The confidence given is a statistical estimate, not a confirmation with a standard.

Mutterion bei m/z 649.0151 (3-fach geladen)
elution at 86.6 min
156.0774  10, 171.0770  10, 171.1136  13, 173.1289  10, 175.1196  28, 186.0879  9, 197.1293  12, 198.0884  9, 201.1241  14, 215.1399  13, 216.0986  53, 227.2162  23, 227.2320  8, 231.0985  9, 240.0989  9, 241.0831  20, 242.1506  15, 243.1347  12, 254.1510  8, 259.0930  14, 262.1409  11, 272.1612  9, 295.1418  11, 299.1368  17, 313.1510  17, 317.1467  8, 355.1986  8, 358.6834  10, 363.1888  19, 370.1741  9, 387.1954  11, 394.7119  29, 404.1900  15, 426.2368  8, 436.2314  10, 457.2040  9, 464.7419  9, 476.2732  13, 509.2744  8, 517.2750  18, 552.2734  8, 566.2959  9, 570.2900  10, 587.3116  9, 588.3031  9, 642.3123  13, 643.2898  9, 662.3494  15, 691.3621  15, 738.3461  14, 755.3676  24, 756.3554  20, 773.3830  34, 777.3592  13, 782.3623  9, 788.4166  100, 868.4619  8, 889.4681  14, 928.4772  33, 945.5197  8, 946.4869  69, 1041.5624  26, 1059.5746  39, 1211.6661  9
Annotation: y(2)+ +N(+0.98)K (262.1409); y(3)+ +T (363.1888); y(4)+ +L (476.2732); y(6)+ +SQ (691.3621); y(7)+ +P (788.4166); y(7)++ (394.7119); y(8)+ +T (889.4681); y(9)+ +G (946.4869); y(10)+ +L (1059.5746); b(2)+ +TN (216.0986); b(3)+ +T (317.1467); b(6)+ +ASL (588.3031); b(8)+ +QG (773.3830); y(5)-NH3+ (587.3116); y(8)-H2O++ (436.2314); y(9)-H2O+ (928.4772); y(9)-H2O++ (464.7419); y(10)-H2O+ (1041.5624); y(12)-H2O+ (1211.6661); b(2)-H2O+ (198.0884); b(3)-H2O+ (299.1368); b(4)-H2O+ (370.1741); b(5)-H2O+ (457.2040); b(6)-H2O+ (570.2900); b(8)-H2O+ (755.3676); b(8)-NH3+ (756.3554); b(9)-H2O+ (868.4619); internal-GI (171.1136); internal-SL-CO (173.1289); internal-QG (186.0879); internal-LT-H2O (197.1293); internal-SL (201.1241); internal-LT (215.1399); internal-LQ (242.1506); internal-ASL-H2O (254.1510); internal-ASL (272.1612); internal-PSQ-H2O (295.1418); internal-PSQ (313.1510); internal-PSQL (426.2368); internal-PSQLTN(+0.98) (642.3123)
Candidates: {"TNTASLQGILGTPSQLTN(+0.98)K": "almost certain"}
Calculated mass: 1944.0164 Da
Bond coverage: 12 of 18
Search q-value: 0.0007
Observed mass: 1944.023 Da
Residues the ladder does not order: T1-N2, A4-L6, Q7-G8, S14-Q15, N18-K19

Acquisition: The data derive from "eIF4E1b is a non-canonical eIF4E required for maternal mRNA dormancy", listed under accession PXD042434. The biological material was derived from Danio rerio. The digestion used trypsin. Peptides were fragmented with HCD.